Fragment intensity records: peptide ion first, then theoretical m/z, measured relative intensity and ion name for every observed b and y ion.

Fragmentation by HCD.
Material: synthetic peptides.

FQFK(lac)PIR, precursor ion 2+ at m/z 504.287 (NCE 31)
```text
m/z 175.119 (I 27) = y1
m/z 276.134 (I 45) = b2
m/z 288.203 (I 4) = y2
m/z 293.190 (I 1) = y4++
m/z 312.163 (I 7) = b4++
m/z 366.724 (I 4) = y5++
m/z 385.256 (I 50) = y3
m/z 423.203 (I 5) = b3
m/z 430.753 (I 1) = y6++
m/z 585.372 (I 22) = y4
m/z 623.319 (I 2) = b4
m/z 732.440 (I 100) = y5
m/z 833.456 (I 1) = b6
m/z 860.499 (I 11) = y6
```

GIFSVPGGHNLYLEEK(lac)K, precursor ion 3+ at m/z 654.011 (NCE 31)
```text
m/z 147.113 (I 12) = y1
m/z 171.113 (I 21) = b2
m/z 318.181 (I 5) = b3
m/z 347.229 (I 16) = y2
m/z 405.213 (I 6) = b4
m/z 441.234 (I 4) = y6++
m/z 476.271 (I 9) = y3
m/z 504.282 (I 2) = b5
m/z 540.285 (I 1) = b11++
m/z 605.314 (I 7) = y4
m/z 621.817 (I 1) = b12++
m/z 623.327 (I 3) = y9++
m/z 651.838 (I 3) = y10++
m/z 658.356 (I 1) = b7
m/z 680.349 (I 5) = y11++
m/z 718.398 (I 9) = y5
m/z 728.875 (I 100) = y12++
m/z 778.409 (I 6) = y13++
m/z 821.925 (I 3) = y14++
m/z 852.436 (I 4) = b9
m/z 881.461 (I 14) = y6
m/z 895.460 (I 5) = y15++
m/z 966.479 (I 1) = b10
m/z 994.546 (I 6) = y7
m/z 1079.563 (I 1) = b11
m/z 1108.589 (I 5) = y8
m/z 1242.627 (I 1) = b12
m/z 1245.647 (I 1) = y9
m/z 1302.669 (I 1) = y10
m/z 1359.690 (I 2) = y11
m/z 1456.743 (I 6) = y12
```

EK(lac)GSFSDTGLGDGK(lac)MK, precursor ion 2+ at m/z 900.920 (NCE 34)
```text
m/z 147.113 (I 14) = y1
m/z 278.153 (I 32) = y2
m/z 330.166 (I 38) = b2
m/z 387.187 (I 23) = b3
m/z 474.219 (I 7) = b4
m/z 478.269 (I 16) = y3
m/z 535.291 (I 100) = y4
m/z 650.318 (I 26) = y5
m/z 707.339 (I 97) = y6
m/z 820.423 (I 28) = y7
m/z 836.398 (I 12) = y15++
m/z 877.445 (I 70) = y8
m/z 978.492 (I 63) = y9
m/z 1093.519 (I 48) = y10
m/z 1094.500 (I 17) = b10
m/z 1180.551 (I 95) = y11
m/z 1327.620 (I 43) = y12
m/z 1414.652 (I 17) = y13
m/z 1471.673 (I 58) = y14
```

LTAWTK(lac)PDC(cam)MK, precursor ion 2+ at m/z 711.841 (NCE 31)
```text
m/z 147.113 (I 38) = y1
m/z 215.139 (I 100) = b2
m/z 278.153 (I 9) = y2
m/z 286.176 (I 33) = b3
m/z 472.255 (I 25) = b4
m/z 604.776 (I 1) = y9++
m/z 638.789 (I 3) = b10++
m/z 850.380 (I 1) = y6
```